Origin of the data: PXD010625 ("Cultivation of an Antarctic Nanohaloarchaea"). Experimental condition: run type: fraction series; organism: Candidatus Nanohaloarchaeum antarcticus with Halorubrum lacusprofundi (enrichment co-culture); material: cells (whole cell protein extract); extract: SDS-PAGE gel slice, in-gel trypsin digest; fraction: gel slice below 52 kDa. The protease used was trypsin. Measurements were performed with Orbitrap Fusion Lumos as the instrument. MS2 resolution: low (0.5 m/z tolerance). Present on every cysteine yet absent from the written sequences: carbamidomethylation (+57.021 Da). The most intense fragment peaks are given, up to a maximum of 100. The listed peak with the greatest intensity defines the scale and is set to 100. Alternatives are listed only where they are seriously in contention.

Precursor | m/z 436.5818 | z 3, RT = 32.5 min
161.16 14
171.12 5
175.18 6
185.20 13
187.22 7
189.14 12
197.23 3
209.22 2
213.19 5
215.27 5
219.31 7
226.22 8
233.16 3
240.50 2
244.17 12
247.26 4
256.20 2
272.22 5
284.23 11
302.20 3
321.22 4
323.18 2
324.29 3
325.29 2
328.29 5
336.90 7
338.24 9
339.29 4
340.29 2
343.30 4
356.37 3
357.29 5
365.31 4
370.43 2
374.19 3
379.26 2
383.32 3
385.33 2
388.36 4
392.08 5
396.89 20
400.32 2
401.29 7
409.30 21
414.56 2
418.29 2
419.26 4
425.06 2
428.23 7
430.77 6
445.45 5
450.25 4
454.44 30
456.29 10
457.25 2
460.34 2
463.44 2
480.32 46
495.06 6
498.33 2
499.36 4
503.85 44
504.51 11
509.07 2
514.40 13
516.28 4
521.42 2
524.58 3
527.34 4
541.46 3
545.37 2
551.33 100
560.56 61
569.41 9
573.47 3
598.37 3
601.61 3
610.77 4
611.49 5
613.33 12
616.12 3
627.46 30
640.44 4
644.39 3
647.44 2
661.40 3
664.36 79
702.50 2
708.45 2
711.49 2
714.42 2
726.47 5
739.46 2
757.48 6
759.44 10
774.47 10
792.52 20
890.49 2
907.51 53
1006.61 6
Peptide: STLVDKLAAAYR (secure)
Molecular formula: C58H98N16O18
Monoisotopic mass: 1306.7245 Da
Precursor mass error: -0.7 ppm
Explained intensity: 61%
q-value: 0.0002
Peak assignments: {"161.16": "a2", "171.12": "b2-H2O", "175.18": "y1", "189.14": "b2", "284.23": "b3-H2O", "302.20": "b3", "321.22": "y2-NH3", "338.24": "y2", "383.32": "b4-H2O", "396.89": "y7++", "401.29": "b4", "409.30": "y3", "454.44": "y8++", "480.32": "y4", "498.33": "b5-H2O", "503.85": "y9++", "516.28": "b5", "551.33": "y5", "560.56": "y10++", "644.39": "b6", "664.36": "y6", "757.48": "b7", "792.52": "y7", "907.51": "y8", "1006.61": "y9"}